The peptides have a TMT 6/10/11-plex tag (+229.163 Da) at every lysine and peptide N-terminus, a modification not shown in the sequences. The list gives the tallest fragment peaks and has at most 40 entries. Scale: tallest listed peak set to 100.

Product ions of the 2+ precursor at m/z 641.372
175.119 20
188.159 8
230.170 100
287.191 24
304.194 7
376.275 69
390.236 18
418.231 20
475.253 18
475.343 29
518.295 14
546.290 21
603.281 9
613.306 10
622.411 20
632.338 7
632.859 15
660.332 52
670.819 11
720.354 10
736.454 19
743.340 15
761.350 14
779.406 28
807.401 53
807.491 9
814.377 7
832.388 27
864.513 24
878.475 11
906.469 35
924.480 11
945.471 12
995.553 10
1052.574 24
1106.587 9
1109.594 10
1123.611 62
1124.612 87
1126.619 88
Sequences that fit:
1. GMGANFVK 0.99
Monoisotopic mass: 1280.7317 Da
Protein match: GH10454p (Dmel\CG10562, Q961Q8)
Fragment matches: whole tag (230.170); y1+ (376.275); b6+ (807.401); b5+ (660.332); b7+ (906.469); y2+ (475.343); a6+ (779.406); b1+ (287.191); y6+ (864.513); b4+ (546.290); y3+ (622.411); b2+ (418.231); y4+ (736.454); a2+ (390.236); b3+ (475.253); precursor-NH3++ (632.859); a4+ (518.295); a7+ (878.475); y7+ (995.553); y5+ (807.491); a5+ (632.338)

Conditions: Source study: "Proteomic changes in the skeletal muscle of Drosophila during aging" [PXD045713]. Species: Drosophila melanogaster. Sample conditions: run type: fraction series; strain: w1118; material: thorax (skeletal muscle), male; mixed conditions: age 1 week and 8 weeks; fraction: 3. Peptides were produced with trypsin as the protease. The spectra come from Orbitrap Fusion, and fragmentation was by HCD.